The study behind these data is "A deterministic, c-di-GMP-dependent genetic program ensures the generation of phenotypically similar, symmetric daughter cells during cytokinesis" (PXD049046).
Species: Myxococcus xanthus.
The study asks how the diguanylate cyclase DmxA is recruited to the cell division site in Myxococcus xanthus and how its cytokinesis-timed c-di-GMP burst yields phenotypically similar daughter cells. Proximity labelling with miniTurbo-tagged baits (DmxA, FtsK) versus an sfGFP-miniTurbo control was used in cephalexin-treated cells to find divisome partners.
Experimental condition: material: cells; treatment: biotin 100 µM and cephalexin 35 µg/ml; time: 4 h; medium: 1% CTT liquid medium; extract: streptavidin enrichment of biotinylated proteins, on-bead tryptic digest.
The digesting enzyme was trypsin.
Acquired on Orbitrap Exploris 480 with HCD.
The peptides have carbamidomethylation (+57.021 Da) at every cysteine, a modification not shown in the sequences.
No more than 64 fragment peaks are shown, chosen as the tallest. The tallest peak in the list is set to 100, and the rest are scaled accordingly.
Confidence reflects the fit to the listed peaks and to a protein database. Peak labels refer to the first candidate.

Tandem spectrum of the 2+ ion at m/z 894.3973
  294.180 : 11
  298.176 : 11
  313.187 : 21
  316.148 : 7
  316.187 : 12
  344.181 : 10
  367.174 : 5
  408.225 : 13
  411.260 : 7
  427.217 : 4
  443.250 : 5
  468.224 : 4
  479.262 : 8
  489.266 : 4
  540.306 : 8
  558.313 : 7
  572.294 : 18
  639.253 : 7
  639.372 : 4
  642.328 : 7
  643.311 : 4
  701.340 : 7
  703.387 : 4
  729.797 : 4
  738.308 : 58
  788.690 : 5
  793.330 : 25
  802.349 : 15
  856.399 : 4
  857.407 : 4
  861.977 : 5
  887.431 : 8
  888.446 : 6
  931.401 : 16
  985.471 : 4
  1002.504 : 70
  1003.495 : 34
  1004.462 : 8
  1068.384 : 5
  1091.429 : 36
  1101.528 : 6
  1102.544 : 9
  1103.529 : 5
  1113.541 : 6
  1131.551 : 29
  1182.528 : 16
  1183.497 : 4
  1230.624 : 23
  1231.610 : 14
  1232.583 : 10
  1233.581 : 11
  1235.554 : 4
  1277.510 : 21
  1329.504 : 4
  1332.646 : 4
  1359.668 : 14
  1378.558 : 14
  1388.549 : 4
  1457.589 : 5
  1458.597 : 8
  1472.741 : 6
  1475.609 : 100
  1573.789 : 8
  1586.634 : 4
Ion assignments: 294.180 [y2] | 408.225 [y3] | 479.262 [y4] | 642.328 [y5] | 802.349 [y6] | 931.401 [y7] | 1091.429 [y8] | 1277.510 [y9] | 639.253 [y9++] | 1378.558 [y10] | 1475.609 [y11] | 738.308 [y11++] | 313.187 [b3] | 857.407 [b7] | 1457.589 [y11-H2O] | 1458.597 [y11-NH3] | 729.797 [y11-NH3++] | 1586.634 [y12-NH3] | 793.330 [y12-H2O++]
Suggested sequence: LAQPTWCECYANFK, 0.99
Modified residues: only the fixed ones | Elemental formula: C80H114N20O23S2 | Monoisotopic mass: 1786.7807 Da | Explained intensity: 46% | Bond coverage: 10 of 13 | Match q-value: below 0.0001 | Source protein: Lipoprotein (HNV28_34015, A0A7Y4IQ32) | Protein's organism: Myxococcus xanthus | Precursor neutral mass: 1786.780 Da
Probable second peptide in the scan: SLDPSEENSGGCLVMVDSVEPYHR [z=3] - 316.148 [b3] | 572.294 [y4] | 701.340 [y5] | 1101.528 [y9] | 1232.583 [y10]